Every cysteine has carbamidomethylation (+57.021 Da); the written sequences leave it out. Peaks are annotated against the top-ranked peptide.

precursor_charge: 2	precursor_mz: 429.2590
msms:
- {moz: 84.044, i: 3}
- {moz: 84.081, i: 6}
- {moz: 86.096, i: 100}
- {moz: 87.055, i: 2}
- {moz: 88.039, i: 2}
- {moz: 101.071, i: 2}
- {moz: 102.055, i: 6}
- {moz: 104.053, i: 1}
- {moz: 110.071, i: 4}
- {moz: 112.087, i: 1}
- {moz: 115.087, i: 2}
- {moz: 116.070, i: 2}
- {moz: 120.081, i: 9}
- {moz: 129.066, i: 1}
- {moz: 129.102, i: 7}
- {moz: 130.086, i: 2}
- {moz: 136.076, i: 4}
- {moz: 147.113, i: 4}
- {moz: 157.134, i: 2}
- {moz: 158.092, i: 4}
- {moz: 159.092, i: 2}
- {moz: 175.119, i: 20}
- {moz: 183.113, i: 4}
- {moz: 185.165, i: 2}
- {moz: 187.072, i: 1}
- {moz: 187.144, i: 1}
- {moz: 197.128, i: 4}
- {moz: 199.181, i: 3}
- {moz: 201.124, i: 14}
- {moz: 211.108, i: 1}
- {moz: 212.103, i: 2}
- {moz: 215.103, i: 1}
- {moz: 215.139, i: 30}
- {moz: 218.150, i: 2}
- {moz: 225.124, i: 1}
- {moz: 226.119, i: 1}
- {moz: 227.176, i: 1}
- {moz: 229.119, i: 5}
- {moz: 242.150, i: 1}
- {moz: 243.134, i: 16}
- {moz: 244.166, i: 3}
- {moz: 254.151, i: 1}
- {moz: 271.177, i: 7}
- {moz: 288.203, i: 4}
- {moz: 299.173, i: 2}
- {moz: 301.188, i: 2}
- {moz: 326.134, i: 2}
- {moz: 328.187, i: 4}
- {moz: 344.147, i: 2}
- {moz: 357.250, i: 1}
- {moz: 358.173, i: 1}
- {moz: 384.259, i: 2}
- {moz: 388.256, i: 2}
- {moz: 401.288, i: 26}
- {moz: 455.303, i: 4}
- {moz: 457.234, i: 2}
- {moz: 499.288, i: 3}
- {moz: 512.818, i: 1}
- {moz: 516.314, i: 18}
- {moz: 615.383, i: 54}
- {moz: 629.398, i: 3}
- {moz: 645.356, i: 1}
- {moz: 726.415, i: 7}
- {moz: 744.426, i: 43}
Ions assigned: 175.119 (y1), 288.203 (y2), 401.288 (y3), 516.314 (y4), 615.383 (y5), 744.426 (y6), 243.134 (b2), 457.234 (b4), 158.092 (y1-NH3), 271.177 (y2-NH3), 384.259 (y3-NH3), 499.288 (y4-NH3), 726.415 (y6-H2O), 225.124 (b2-H2O), 215.139 (a2), 199.181 (internal IL-CO), 201.124 (internal EV-CO), 211.108 (internal EV-H2O), 215.103 (internal VD), 227.176 (internal IL), 229.119 (internal EV), 326.134 (internal EVD-H2O), 328.187 (internal VDI), 344.147 (internal EVD), 84.044 (immonium E-H2O), 86.096 (immonium L/I), 88.039 (immonium D), 102.055 (immonium E), 112.087 (immonium R-NH3)
Candidates:
* IEVDILR [near certain, 99%]
PTMs: none
Precursor error: +1.9 ppm
Backbone bonds with an ion: 6 of 6
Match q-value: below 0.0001
Source protein: Cell-cycle-associated protein kinase CLK, putative (TGME49_224480, S8F0F6)
Position in protein: 1368-1374
Residues the ladder does not order: none

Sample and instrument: Biological source: Toxoplasma gondii ME49. Recorded for this sample: strain: ME49; extract: in-gel tryptic digest. Peptides were generated by digestion with trypsin. Instrument used: Orbitrap Eclipse.